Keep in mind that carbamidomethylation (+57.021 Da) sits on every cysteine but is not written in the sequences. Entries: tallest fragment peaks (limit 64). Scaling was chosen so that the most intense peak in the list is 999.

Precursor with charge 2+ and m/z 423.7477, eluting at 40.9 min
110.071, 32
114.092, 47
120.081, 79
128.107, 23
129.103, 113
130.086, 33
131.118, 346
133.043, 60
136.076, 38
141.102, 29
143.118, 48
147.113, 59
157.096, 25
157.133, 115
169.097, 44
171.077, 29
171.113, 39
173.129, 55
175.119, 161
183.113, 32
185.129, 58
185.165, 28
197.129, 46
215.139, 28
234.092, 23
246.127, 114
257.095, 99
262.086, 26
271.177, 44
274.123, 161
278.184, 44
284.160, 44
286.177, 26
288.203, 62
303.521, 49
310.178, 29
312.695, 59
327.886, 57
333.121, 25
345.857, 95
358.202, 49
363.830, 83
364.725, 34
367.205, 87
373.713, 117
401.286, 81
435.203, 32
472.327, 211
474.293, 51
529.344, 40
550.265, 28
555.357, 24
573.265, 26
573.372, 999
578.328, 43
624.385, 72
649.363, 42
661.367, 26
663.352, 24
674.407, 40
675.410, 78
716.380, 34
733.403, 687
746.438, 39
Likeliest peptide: ICTAILR (confidence 0.99)
Modified residues: only the fixed ones
Molecular formula: C36H67N11O10S
Calculated mass: 845.4793 Da
Precursor mass error: +1.8 ppm
Bonds covered: 6 of 6
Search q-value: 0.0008
Measured neutral mass: 845.481 Da
Residues the ladder does not order: none
Peak annotations: 133.043 -> imm(C(cam)), 157.133 -> internal-AI-CO, 175.119 -> y_1, 185.129 -> internal-AI, 234.092 -> internal-CT-CO, 246.127 -> a_2, 262.086 -> internal-CT, 271.177 -> y_2-NH3, 274.123 -> b_2, 278.184 -> y_5-H2O^2+, 286.177 -> internal-TAI, 288.203 -> y_2, 333.121 -> internal-CTA, 358.202 -> y_6-H2O^2+, 367.205 -> y_6^2+, 401.286 -> y_3, 472.327 -> y_4, 555.357 -> y_5-H2O, 573.372 -> y_5, 716.380 -> y_6-NH3, 733.403 -> y_6

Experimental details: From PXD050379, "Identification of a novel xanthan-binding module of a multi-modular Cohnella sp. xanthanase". The material is from Cohnella sp. Conditions of this sample: strain: 56 VKM B-36720; genome: JAZDQE000000000; material: culture supernatant (secretome); extract: in-gel tryptic digest. Proteins were proteolysed with trypsin. Precursors were fragmented using HCD; instrument: Q Exactive HF.